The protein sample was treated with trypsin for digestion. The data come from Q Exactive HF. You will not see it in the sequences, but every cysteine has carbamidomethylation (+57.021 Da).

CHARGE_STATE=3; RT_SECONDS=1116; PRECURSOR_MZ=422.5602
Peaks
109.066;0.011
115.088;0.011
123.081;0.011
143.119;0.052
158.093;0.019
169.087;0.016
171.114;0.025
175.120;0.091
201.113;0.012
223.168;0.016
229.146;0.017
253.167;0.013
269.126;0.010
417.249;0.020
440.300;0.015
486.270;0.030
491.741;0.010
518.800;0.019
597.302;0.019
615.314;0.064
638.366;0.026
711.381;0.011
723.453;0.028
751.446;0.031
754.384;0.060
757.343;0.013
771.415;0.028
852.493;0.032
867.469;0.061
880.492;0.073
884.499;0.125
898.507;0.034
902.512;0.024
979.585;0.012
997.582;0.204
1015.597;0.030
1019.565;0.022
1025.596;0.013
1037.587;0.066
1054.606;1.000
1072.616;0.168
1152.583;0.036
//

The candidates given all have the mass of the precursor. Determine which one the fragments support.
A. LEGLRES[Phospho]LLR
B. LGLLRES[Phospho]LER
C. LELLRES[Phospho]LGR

Answer: B
Series b and y, matched ions: 2 for A, 5 for B and 2 for C.

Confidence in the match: 99%
Fragment ions: {"y9-H3PO4": 1054.606, "y8-H3PO4": 997.582, "y7-H3PO4": 884.499, "y1": 175.120, "y5-H3PO4": 615.314, "a2": 143.119, "y9": 1152.583, "b7-H3PO4": 751.446, "y4-H3PO4": 486.270, "y6-H3PO4": 771.415, "b2": 171.114, "y3": 417.249, "y1-NH3": 158.093, "internal GLLR": 440.300, "y7^2": 491.741}